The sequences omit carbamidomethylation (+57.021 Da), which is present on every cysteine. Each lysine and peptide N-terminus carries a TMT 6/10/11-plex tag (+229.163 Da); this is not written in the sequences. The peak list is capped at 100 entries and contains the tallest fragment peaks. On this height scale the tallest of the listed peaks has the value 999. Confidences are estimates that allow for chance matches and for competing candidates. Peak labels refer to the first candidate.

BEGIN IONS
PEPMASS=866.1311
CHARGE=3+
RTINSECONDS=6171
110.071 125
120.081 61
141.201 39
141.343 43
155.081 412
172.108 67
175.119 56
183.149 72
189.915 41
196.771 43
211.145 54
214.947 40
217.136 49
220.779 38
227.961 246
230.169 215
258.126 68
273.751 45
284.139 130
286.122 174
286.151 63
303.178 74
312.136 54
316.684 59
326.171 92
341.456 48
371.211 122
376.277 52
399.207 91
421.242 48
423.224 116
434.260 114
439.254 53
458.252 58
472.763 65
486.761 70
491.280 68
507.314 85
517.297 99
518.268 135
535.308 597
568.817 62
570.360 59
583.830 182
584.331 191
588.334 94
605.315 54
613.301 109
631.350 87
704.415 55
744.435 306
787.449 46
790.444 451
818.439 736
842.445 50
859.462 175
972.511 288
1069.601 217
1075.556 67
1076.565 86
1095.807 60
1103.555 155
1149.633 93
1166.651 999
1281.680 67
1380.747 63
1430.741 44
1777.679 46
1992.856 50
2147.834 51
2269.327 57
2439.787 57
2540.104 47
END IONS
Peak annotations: y1 +R (175.119), y2 +Q (303.178), y4 +SQ (518.268), y5 +L (631.350), y6 +L (744.435), y7 +D (859.462), y9 +PL (1069.601), y10 +P (1166.651), y10^2 (583.830), y11 +D (1281.680), y12 +V (1380.747), b2 +GF (434.260), b3 +T (535.308), b5 +PW (818.439), b7 +PG (972.511), b8 +M (1103.555), b11 +IVD (1430.741), y2-17 (286.151), y10-17 (1149.633), b3-18 (517.297), a3 (507.314), a5 (790.444), a8 (1075.556), internal PG (155.081), internal PL-28 (183.149), internal PL (211.145), internal PW (284.139), internal PGM (286.122), internal PLD (326.171), internal PGMI (399.207), internal DPPL (423.224), internal PLDL (439.254), internal PGMIVD (613.301), imm(F) (120.081), whole tag (230.169), y10^2+i (584.331), a8+i (1076.565)
Matches:
#1 GFTPWPGMIVDPPLDLLSQQR 99%
Mods: only the fixed ones
Elemental formula: C117[13C]4H187N28[15N]O32S
Theoretical neutral mass: 2595.3722 Da
Mass error: -0.3 ppm
Backbone bonds with an ion: 15 of 20
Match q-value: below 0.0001
Protein: Cytokine-like nuclear factor N-PAC (Ndf, Q8T079)
Organism: Drosophila melanogaster
Precursor neutral mass: 2595.371 Da
Order not shown by the fragments: G1-F2, P4-W5, P6-G7, P13-L14, S18-Q19

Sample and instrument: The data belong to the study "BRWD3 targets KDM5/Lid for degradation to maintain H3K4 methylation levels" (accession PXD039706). The biological source of the sample is Drosophila melanogaster. Conditions of this sample: material: embryos; time: 18-24 h after egg laying; extract: anti-HA immunoprecipitation; mixed conditions: BRWD3-HA IP and Oregon-R control IP, 3 replicates each. Proteolysis was carried out with trypsin. Fragmentation: HCD; instrument: Orbitrap Fusion.